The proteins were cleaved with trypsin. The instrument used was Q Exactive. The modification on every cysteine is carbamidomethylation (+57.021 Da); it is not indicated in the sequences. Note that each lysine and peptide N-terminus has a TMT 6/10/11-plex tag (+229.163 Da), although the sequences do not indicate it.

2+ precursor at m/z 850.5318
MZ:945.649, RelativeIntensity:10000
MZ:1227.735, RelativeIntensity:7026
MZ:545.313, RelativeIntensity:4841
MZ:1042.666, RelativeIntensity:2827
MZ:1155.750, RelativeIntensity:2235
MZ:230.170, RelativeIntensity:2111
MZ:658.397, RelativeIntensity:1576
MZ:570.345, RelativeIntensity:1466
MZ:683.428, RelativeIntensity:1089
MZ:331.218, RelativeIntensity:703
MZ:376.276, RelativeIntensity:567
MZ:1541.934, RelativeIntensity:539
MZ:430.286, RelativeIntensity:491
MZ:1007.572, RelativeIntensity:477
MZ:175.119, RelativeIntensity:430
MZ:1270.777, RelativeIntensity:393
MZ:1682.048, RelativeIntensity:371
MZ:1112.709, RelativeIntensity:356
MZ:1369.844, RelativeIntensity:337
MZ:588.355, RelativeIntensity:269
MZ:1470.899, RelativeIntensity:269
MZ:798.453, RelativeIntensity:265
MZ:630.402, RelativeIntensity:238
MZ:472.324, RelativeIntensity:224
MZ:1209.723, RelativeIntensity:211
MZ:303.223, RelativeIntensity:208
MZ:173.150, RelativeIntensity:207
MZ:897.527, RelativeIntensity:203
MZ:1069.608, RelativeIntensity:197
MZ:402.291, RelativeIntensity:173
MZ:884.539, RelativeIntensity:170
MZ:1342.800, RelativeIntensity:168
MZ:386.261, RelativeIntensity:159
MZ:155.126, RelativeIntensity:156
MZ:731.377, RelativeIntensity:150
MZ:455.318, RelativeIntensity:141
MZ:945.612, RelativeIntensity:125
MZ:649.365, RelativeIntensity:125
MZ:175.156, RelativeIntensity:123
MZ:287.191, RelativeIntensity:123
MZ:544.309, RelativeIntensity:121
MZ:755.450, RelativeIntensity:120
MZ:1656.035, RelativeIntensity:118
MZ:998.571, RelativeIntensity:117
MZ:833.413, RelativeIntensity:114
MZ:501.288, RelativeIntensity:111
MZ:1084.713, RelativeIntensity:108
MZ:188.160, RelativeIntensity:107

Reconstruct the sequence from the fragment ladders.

Neutral mass 1699.049 Da (precursor m/z 850.5318, 2+).

Take water plus a proton (19.018) as the start and read the y series from the C-terminus:
y1 376.276: +357.258 = K(+229.16)
y3 588.355: +212.079 = tentatively D + P, order unknown
y4 945.612: +357.257 = K(+229.16)
y5 1042.666: +97.054 = P
y6 1155.750: +113.084 = L/I
y7 1270.777: +115.027 = D
y8 1369.844: +99.067 = V
Spacing between the final y ion and MH+: 330.21 = T with the terminal +229.16

We read the b series from the N-terminus, starting from a proton (1.007):
b1 331.218: +330.211 = T with the terminal +229.16
b2 430.286: +99.068 = V
b3 545.313: +115.027 = D
b4 658.397: +113.084 = L/I
b5 755.450: +97.053 = P
b6 1112.709: +357.259 = K(+229.16)
b7 1227.735: +115.026 = D
From the last b ion to the whole peptide (MH+ - H2O): 454.31 = tentatively K(+229.16) + P, order unknown

Across the two ladders, b 1227.735 to the complement of y 376.276: 97.05 = P

This spectrum was matched to TVDIPKDPK, which has a computed mass of 1699.049 Da. The mass differences alone cannot distinguish L from I.

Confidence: 99%
Fragment assignments: y1 at 376.276, y3 at 588.355, y4 at 945.612, y5 at 1042.666, y6 at 1155.750, y7 at 1270.777, y8 at 1369.844, b1 at 331.218, b2 at 430.286, b3 at 545.313, b4 at 658.397, b5 at 755.450, b6 at 1112.709, b7 at 1227.735, y2-H2O at 455.318, y3-H2O at 570.345, b7-H2O at 1209.723, a1 at 303.223, a2 at 402.291, a4 at 630.402, a6 at 1084.713, int(DIPK) at 683.428, cleaved tag at 230.170